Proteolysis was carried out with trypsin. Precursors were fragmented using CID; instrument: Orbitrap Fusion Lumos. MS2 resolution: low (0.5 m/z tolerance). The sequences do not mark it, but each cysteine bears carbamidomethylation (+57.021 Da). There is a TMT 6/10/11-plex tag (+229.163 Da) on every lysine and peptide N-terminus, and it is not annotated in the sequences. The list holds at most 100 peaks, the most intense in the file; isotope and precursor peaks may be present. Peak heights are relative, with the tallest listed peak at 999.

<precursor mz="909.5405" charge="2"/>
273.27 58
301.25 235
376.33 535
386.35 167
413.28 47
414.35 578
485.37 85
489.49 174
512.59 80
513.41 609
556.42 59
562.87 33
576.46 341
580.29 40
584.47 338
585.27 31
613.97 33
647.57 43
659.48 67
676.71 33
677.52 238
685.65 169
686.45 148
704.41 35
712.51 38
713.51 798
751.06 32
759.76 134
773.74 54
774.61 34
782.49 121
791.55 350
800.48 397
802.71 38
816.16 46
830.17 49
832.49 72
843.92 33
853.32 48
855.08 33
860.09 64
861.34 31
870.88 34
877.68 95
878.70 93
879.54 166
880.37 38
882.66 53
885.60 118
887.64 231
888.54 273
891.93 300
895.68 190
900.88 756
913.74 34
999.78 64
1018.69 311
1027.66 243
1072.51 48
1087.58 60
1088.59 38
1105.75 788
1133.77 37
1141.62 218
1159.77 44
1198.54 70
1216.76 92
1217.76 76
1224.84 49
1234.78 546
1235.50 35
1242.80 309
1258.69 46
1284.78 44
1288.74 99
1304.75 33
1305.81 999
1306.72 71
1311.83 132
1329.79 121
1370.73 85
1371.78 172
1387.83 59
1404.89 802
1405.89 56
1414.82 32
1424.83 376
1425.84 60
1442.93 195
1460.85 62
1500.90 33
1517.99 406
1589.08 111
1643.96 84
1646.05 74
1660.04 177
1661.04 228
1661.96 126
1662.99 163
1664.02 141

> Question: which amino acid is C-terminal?
Lysine, i.e. K.

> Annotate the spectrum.
376.33,y1 +K
489.49,y2 +I
576.46,y3 +S
677.52,y4 +T
791.55,y5 +N
1018.69,y7 +LN
1105.75,y8 +S
1234.78,y9 +E
1305.81,y10 +A
1404.89,y11 +V
1517.99,y12 +I
759.76,y12^2
301.25,b1 +A
414.35,b2 +I
513.41,b3 +V
584.47,b4 +A
713.51,b5 +E
800.48,b6 +S
913.74,b7 +L
1027.66,b8 +N
1141.62,b9 +N
1242.80,b10 +T
1329.79,b11 +S
1442.93,b12 +I
659.48,y4-H2O
887.64,y6-H2O
888.54,y6-NH3
1216.76,y9-H2O
1288.74,y10-NH3
1387.83,y11-NH3
1500.90,y12-NH3
782.49,b6-H2O
895.68,b7-H2O
1224.84,b10-H2O
1311.83,b11-H2O
1424.83,b12-H2O
273.27,a1
386.35,a2
485.37,a3
556.42,a4
885.60,a7
900.88,precursor-H2O^2
1306.72,y10 M+1
1405.89,y11 M+1

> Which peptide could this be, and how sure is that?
{"AIVAESLNNTSIK": 0.99}

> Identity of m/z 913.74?
m/z 913.74 is labelled b7, which refers to the first 7 residues (AIVAESL), charge 1+.